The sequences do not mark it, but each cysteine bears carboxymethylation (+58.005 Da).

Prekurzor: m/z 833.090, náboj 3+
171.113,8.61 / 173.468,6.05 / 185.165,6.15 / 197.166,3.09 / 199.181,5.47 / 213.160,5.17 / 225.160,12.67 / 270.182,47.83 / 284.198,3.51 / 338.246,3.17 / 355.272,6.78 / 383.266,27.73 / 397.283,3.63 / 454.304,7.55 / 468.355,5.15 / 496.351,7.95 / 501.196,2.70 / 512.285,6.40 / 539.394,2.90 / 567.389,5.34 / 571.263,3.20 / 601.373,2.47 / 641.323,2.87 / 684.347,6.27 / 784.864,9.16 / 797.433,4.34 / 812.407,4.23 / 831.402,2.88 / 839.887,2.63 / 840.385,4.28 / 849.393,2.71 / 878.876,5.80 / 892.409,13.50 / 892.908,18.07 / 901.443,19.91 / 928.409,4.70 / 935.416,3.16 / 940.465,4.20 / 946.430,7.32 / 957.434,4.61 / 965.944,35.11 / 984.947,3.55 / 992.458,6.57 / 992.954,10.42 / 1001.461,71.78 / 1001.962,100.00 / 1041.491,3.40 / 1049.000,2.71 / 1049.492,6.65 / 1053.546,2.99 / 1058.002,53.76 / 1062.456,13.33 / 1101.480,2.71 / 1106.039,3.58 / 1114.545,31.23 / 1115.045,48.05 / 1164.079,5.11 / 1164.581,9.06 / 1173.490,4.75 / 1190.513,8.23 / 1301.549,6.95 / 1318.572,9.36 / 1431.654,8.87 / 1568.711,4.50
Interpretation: GLVLIAFSQHLQQCPYEEHVK - confident
PTMs: only the fixed ones | Formula: C113H173N29O33S | Share of listed intensity explained: 79% | Neutral mass: 2496.248 Da | Residues the ladder does not order: G1-L2, S8-Q9, P15-Y16, E18-K21
Fragment annotation: b2 at 171.11, LV-CO internal at 185.17, LV internal at 213.16, b3 at 270.18, a4 at 355.27, b4 at 383.27, VLIA internal at 397.28, a5 at 468.36, b5 at 496.35, y4 at 512.29, a6 at 539.39, b6 at 567.39, y5 at 641.32, y12^2+ at 784.86, y13-H2O^2+ at 839.89, y13-NH3^2+ at 840.39, y14^2+ at 892.41, y14^2+ iso1 at 892.91, y7 at 901.44, y15-NH3^2+ at 957.43, y15^2+ at 965.94, y16-H2O^2+ at 992.46, y16-NH3^2+ at 992.95, y16^2+ at 1001.46, y16^2+ iso1 at 1001.96, b18-H2O^2+ at 1049.00, b18-NH3^2+ at 1049.49, y8 at 1062.46, y18-NH3^2+ at 1106.04, y18^2+ at 1114.55, y18^2+ iso1 at 1115.05, y19^2+ at 1164.08, y19^2+ iso1 at 1164.58, y9-NH3 at 1173.49, y9 at 1190.51, y10-NH3 at 1301.55, y10 at 1318.57, y11 at 1431.65, y12 at 1568.71

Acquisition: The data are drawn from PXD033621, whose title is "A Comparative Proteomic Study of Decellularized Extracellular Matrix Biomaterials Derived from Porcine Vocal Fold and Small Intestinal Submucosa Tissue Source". The sample derives from Sus scrofa. Sample details: material: vocal fold; treatment: native (not decellularized). enzyme=trypsin. Which instrument? Orbitrap Fusion.